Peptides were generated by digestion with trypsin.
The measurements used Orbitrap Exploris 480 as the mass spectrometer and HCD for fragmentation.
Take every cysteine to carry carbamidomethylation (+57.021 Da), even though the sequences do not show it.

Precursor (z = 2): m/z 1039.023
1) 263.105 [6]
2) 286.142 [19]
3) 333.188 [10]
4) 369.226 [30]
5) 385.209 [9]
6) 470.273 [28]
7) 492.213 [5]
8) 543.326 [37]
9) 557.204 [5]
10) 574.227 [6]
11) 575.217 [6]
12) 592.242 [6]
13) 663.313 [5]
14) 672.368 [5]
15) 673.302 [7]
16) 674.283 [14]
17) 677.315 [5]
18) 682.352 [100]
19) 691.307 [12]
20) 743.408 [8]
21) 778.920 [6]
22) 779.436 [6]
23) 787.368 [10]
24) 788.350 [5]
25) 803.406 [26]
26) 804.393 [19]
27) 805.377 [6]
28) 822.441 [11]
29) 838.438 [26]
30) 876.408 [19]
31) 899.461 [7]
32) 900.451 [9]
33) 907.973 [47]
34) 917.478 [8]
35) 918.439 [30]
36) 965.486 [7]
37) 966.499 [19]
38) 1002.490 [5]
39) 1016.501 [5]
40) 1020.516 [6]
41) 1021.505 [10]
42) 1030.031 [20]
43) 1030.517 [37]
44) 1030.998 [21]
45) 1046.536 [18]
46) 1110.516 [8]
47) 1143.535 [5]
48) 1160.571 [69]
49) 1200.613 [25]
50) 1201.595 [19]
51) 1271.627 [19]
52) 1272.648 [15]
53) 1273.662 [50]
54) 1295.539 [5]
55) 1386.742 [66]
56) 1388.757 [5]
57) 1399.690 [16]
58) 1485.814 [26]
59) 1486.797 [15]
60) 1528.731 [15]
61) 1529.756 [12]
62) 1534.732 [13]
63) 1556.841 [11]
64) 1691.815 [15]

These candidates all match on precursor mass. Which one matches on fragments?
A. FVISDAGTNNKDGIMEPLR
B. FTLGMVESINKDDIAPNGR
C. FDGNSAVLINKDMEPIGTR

Result: C, FDGNSAVLINKDMEPIGTR.

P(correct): 99%
Assigned peaks:
ion	m/z
y3	333.188
y5	543.326
y6	672.368
y7	803.406
y8	918.439
y9	1046.536
y10	1160.571
y11	1273.662
y12	1386.742
y13	1485.814
y13++	743.408
y14	1556.841
y14++	778.920
y15++	822.441
y17++	907.973
y18++	965.486
b2	263.105
b6	592.242
b7	691.307
b8	804.393
b9	917.478
b14	1534.732
y10-NH3	1143.535
b6-H2O	574.227
b6-NH3	575.217
b7-H2O	673.302
b7-NH3	674.283
b8-NH3	787.368
b9-H2O	899.461
b9-NH3	900.451
a7	663.313
parent-H2O++	1030.031
parent-NH3++	1030.517